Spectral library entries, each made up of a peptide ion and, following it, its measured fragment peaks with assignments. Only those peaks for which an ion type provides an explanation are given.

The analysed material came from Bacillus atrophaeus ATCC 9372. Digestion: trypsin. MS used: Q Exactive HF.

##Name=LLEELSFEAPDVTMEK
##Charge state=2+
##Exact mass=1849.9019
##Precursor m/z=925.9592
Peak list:
[129.102, 13] y1-H2O
[147.113, 7] y1
[199.180, 49] a2
[201.123, 5] int LS
[213.086, 9] int PD
[215.139, 9] int LE-CO
[227.175, 48] b2
[241.081, 7] int EE-H2O
[243.133, 24] int LE
[258.144, 9] y2-H2O
[259.092, 29] int EE
[276.153, 8] y2
[312.155, 12] int PDV
[354.165, 14] int LEE-H2O
[356.218, 26] b3
[372.176, 44] int LEE
[407.194, 12] y3
[413.200, 5] int PDVT
[457.266, 11] a4
[467.250, 8] b4-H2O
[485.260, 44] b4
[508.243, 38] y4
[570.348, 9] a5
[598.351, 6] b5
[607.312, 24] y5
[722.338, 6] y6
[819.391, 100] y7
[890.429, 72] y8
[1001.456, 13] y9-H2O
[1019.469, 51] y9
[1166.539, 52] y10
[1235.558, 8] y11-H2O
[1253.571, 95] y11
[1366.655, 30] y12
[1495.691, 14] y13
[1624.745, 8] y14
$$$$
Estimated confidence: 99%

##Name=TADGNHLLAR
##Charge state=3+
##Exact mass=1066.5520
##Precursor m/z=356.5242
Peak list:
[74.061, 70] a1
[86.097, 100] imm(L/I)
[110.071, 66] imm(H)
[112.087, 19] imm(R-NH3)
[145.097, 69] a2
[173.092, 28] b2
[175.119, 30] y1
[305.191, 37] y5(2+)
[359.240, 39] y3
[390.726, 16] y7(2+)
[439.234, 14] y8-H2O(2+)
[439.727, 18] y8-NH3(2+)
[448.241, 27] y8(2+)
[472.324, 38] y4
[475.245, 14] y9-NH3(2+)
[483.761, 17] y9(2+)
[609.378, 22] y5
$$$$
Estimated confidence: 99%

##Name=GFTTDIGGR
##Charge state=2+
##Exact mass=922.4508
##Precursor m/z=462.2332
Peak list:
[74.061, 13] imm(T)
[86.097, 6] imm(L/I)
[112.087, 2] imm(R-NH3)
[120.081, 61] imm(F)
[175.107, 6] int TT-CO
[175.119, 5] y1
[177.102, 100] a2
[185.092, 11] int TT-H2O
[203.102, 5] int TT
[205.098, 30] b2
[272.135, 4] y3-NH3
[288.133, 6] b3-H2O
[289.162, 31] y3
[300.119, 4] int TTD-H2O
[300.659, 2] y6-H2O(2+)
[306.146, 8] b3
[318.129, 5] int TTD
[351.182, 5] y7-H2O(2+)
[389.182, 3] b4-H2O
[402.246, 59] y4
[424.716, 5] y8-H2O(2+)
[453.227, 7] precursor-H2O(2+)
[504.208, 2] b5-H2O
[517.273, 41] y5
[618.321, 35] y6
[701.356, 2] y7-H2O
[719.369, 33] y7
$$$$
Estimated confidence: 99%

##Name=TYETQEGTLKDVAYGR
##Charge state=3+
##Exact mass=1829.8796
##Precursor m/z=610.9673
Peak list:
[136.075, 17] imm(Y)
[175.118, 5] y1
[230.111, 5] int TQ
[232.139, 5] y2
[237.123, 100] a2
[265.117, 21] b2
[395.202, 4] y3
[466.237, 10] y4
[540.296, 6] y10(2+)
[565.311, 12] y5
[604.814, 6] y11(2+)
[659.843, 4] y12-H2O(2+)
[660.333, 10] y12-NH3(2+)
[668.842, 6] y12(2+)
[680.333, 22] y6
[710.362, 5] y13-H2O(2+)
[719.368, 29] y13(2+)
[774.884, 22] y14-H2O(2+)
[783.889, 41] y14(2+)
[808.431, 14] y7
[865.419, 6] y15(2+)
[865.918, 8] y15(2+) M+1
[921.516, 9] y8
[1079.575, 13] y10
[1208.621, 11] y11
$$$$
Estimated confidence: 99%

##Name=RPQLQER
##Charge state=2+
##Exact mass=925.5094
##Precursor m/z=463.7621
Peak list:
[70.066, 34] imm(P)
[112.087, 18] imm(R-NH3)
[157.108, 16] y1-H2O
[158.093, 13] y1-NH3
[175.118, 45] y1
[385.714, 20] y6(2+)
[454.758, 20] precursor-H2O(2+)
[455.250, 100] precursor-NH3(2+)
[623.361, 22] b5
[752.411, 17] b6
[770.414, 23] y6
$$$$
Estimated confidence: 95%